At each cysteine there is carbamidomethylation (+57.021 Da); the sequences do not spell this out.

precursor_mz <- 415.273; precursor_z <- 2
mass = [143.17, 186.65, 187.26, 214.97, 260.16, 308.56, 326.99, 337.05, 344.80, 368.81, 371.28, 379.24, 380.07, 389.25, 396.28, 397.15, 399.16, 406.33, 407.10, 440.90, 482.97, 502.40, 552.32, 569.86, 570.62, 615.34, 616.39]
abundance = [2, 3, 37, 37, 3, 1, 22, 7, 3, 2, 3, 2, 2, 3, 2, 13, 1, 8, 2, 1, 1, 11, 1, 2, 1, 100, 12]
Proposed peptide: TLILEIK
Probability: 0.30
Runners-up: TIIIELK, probability 0.30; TIIIEIK, probability 0.30
Leucine and isoleucine cannot be told apart here.
Neutral mass: 828.531 Da
Peak identities (first sequence):
- a2, 187.26
- b2, 214.97
- y2, 260.16
- y3-18, 371.28
- y3, 389.25
- p-18(2+), 406.33
- y4, 502.40
- y5, 615.34
- y5+i, 616.39

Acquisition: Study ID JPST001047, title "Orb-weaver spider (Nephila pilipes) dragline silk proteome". The sample derives from Nephila pilipes. Conditions of this sample: material: dragline silk. The peptides result from digestion with trypsin. The instrument was LTQ Orbitrap. MS2 resolution: low (0.5 m/z tolerance).